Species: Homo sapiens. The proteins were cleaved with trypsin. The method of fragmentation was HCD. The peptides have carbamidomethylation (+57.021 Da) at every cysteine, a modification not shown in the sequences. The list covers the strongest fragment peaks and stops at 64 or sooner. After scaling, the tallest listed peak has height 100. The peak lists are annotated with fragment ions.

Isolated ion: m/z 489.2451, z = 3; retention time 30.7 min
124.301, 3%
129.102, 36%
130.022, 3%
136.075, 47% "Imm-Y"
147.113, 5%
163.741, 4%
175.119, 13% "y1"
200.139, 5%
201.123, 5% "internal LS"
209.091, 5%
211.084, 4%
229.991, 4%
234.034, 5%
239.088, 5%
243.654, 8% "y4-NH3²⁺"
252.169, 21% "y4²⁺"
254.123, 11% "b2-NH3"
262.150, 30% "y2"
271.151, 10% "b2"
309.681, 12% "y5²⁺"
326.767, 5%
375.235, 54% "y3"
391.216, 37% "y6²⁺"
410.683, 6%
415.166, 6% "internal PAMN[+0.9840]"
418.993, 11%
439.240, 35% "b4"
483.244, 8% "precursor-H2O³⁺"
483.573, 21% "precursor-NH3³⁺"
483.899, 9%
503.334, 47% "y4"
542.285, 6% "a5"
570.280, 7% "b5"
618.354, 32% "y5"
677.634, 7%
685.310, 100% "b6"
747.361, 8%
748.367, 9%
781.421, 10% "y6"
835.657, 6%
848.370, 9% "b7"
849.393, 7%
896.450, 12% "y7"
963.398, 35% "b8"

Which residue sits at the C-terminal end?
R (arginine).

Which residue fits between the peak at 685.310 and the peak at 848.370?
The separation is 163.060, consistent with tyrosine (Y) at residue mass 163.063.

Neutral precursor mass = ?
From (m/z − 1.00728) × 3 we get 1464.713 Da.

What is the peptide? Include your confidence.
{"NRPAMN[+0.9840]YDKLSR": "almost certain"}

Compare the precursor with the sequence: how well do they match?
The m/z should be 489.2454 in theory, so the error is -0.6 ppm.

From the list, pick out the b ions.
b2, b4, b5, b6, b7 and b8.

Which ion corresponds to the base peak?
m/z 685.310, ion b6, the first 6 residues (NRPAMN), charge 1+.

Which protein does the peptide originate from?
ETS translocation variant 4 (ETV4, P43268), residues 386 to 397 (shared; other genes: 3).